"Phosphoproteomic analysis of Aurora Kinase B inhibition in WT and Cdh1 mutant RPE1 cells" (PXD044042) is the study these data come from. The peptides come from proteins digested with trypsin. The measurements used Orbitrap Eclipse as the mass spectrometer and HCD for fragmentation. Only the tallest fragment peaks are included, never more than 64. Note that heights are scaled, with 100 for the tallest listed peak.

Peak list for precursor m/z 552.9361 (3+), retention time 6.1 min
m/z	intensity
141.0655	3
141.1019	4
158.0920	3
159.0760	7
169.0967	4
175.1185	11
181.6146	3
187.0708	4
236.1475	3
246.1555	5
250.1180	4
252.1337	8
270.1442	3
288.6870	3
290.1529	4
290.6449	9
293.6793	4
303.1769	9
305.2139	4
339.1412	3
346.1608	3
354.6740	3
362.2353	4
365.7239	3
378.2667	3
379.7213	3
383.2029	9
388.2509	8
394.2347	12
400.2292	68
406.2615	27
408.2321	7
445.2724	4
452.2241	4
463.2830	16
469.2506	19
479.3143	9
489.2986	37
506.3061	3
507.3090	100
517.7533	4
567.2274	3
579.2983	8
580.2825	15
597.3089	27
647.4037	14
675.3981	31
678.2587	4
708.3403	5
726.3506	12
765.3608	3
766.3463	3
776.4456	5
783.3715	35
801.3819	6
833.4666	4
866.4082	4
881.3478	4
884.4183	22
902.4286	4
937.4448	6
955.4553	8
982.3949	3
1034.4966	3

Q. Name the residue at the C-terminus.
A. Arginine, symbol R.

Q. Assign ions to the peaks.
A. int. TG-H2O at 141.0655; int. PA-CO at 141.1019; y1-NH3 at 158.0920; int. TG at 159.0760; int. PA at 169.0967; y1 at 175.1185; int. GE at 187.0708; y2 at 246.1555; int. TPA-H2O at 252.1337; int. TPA at 270.1442; y3 at 303.1769; cleaved tag at 305.2139; y6-H2O^2 at 339.1412; a1 at 378.2667; y4-NH3 at 383.2029; y4 at 400.2292; b1 at 406.2615; y5-H3PO4 at 469.2506; a2 at 479.3143; b2-H2O at 489.2986; b2 at 507.3090; y5 at 567.2274; y6-H3PO4 at 597.3089; a4 at 647.4037; b4 at 675.3981; y6-NH3 at 678.2587; y7-H3PO4 at 726.3506; b5 at 776.4456; y8-H3PO4 at 783.3715; b6 at 833.4666; y8 at 881.3478; y9-H3PO4 at 884.4183; y10-H3PO4 at 955.4553; y9 at 982.3949

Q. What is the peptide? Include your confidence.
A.
- (tmtpro)-TTPATGEQS(ph)PGAR | 0.99

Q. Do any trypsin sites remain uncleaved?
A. Missed sites: 0.

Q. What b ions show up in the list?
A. b1, b2, b4, b5 and b6.

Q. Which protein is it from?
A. NEDD4-like E3 ubiquitin-protein ligase WWP2 (WWP2, O00308), residues 203 to 215.

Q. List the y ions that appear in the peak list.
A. y1, y2, y3, y4, y5, y8 and y9.